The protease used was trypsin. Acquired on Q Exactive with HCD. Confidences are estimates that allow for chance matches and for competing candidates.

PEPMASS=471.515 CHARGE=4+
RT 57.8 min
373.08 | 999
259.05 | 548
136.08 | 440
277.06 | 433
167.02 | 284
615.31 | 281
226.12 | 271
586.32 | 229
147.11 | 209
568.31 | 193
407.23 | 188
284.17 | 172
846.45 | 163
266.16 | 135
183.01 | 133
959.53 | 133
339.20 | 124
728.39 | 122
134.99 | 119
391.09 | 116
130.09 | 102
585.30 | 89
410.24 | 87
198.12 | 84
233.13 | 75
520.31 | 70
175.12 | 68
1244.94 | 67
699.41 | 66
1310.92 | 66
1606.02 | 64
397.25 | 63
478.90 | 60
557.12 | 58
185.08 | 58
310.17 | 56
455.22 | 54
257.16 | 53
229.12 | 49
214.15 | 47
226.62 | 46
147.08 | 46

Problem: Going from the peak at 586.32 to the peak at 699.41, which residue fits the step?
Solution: The gap is 113.09, which matches leucine or isoleucine (L/I), residue mass 113.08.

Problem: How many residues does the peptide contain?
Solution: The peptide is 16 residues long.

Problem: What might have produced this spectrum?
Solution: KQIDTLPQIASQYLHK
Estimated confidence: 99%

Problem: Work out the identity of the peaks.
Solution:
147.11: y1
284.17: y2
397.25: y3
846.45: y7
959.53: y8
257.16: b2
586.32: b5
699.41: b6
130.09: y1-NH3
266.16: y2-H2O
568.31: b5-H2O
339.20: int LPQ
410.24: int PQIA
136.08: imm Y

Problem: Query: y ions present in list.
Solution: y1, y2, y3, y7 and y8.

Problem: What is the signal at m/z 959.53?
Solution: That peak, m/z 959.53, is y8: the last 8 residues (IASQYLHK), charge 1+.

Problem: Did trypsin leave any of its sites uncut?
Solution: 1 missed: after K1.

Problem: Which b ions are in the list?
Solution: b2, b5 and b6.